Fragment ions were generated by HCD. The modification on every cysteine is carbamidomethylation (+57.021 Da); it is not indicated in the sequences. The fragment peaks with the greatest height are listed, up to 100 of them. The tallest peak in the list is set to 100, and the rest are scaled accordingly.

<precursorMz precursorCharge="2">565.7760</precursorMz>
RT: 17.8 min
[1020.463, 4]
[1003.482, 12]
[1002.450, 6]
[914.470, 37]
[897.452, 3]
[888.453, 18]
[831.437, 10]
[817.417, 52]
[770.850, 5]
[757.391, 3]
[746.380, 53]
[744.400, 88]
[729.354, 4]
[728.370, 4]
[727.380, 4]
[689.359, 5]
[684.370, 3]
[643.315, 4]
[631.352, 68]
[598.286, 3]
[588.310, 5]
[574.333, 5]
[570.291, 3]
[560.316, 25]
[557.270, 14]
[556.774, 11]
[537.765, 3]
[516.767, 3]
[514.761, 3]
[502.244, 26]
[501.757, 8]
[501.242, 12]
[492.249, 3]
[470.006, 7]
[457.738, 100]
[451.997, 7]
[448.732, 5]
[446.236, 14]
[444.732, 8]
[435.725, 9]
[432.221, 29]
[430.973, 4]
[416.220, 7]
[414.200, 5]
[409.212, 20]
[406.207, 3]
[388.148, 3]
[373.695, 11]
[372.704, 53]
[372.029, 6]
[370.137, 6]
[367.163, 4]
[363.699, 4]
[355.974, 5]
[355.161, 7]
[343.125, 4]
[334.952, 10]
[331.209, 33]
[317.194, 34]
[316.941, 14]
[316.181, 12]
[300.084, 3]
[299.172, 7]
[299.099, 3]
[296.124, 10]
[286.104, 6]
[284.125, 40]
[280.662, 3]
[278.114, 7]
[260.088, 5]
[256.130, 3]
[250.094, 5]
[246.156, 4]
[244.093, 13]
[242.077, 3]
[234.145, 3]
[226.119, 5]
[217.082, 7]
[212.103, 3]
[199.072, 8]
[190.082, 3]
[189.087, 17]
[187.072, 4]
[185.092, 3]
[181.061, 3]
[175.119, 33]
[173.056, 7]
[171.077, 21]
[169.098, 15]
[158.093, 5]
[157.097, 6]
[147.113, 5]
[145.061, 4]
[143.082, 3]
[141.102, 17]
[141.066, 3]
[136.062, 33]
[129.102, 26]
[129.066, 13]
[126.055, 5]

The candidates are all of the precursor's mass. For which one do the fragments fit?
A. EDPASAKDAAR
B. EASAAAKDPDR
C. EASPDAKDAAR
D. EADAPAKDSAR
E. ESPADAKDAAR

The answer is E. Matched b and y ion counts: 8 for A, 1 for B, 10 for C, 4 for D and 15 for E.

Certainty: 99%
Peak annotations:
141.10 → internal PA-CO
143.08 → internal AA
157.10 → internal SP-CO
158.09 → y1-NH3
169.10 → internal PA
175.12 → y1
185.09 → internal SP
187.07 → internal AD
189.09 → a2
199.07 → b2-H2O
217.08 → b2
246.16 → y2
256.13 → internal SPA
280.66 → y5++
284.13 → internal PAD
296.12 → b3-H2O
316.18 → y6++
317.19 → y3
355.16 → internal PADA
367.16 → b4-H2O
373.70 → y7++
409.21 → y8++
432.22 → y4
448.73 → y9-H2O++
457.74 → y9++
492.25 → y10-H2O++
556.77 → precursor-H2O++
557.27 → precursor-H2O++ M+1
560.32 → y5
598.29 → internal PADAKD
631.35 → y6
728.37 → y7-H2O
729.35 → y7-NH3
746.38 → y7
817.42 → y8
897.45 → y9-NH3
914.47 → y9